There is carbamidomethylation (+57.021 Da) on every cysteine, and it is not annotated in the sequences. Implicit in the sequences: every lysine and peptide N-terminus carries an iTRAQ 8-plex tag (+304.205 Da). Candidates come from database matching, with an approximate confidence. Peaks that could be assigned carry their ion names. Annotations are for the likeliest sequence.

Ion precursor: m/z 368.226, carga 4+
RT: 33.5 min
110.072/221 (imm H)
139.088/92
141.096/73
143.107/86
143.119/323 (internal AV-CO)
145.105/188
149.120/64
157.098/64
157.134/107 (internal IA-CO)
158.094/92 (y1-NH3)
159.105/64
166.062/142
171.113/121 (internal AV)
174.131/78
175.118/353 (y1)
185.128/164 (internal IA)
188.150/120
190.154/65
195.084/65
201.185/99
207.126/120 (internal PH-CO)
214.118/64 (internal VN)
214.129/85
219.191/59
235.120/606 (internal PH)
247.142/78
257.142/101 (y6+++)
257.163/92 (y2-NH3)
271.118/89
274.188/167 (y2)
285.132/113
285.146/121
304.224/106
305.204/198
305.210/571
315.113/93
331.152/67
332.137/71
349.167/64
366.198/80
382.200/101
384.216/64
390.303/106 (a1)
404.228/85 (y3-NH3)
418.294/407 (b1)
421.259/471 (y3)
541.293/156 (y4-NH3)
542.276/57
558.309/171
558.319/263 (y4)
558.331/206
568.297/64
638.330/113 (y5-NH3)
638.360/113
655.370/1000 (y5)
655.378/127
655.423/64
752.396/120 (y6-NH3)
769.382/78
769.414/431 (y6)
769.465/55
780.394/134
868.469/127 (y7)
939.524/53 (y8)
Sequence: IIAVNPHFVR
ID confidence: 99%
Alternatives: none
Mods: only the fixed ones | Monoisotopic mass: 1468.8821 Da | Matched intensity: 58% | Cleavages seen: 9 of 9 | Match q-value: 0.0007 | From protein: Vacuolar protein sorting-associated protein 41 homolog (VPS41, A0ABI7X4H2) | Neutral mass: 1468.875 Da

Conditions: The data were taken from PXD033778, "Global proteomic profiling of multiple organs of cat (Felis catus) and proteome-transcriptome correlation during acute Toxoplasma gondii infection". The sample analysed here came from Felis catus. The sample was digested using trypsin. Recorded on TripleTOF 5600.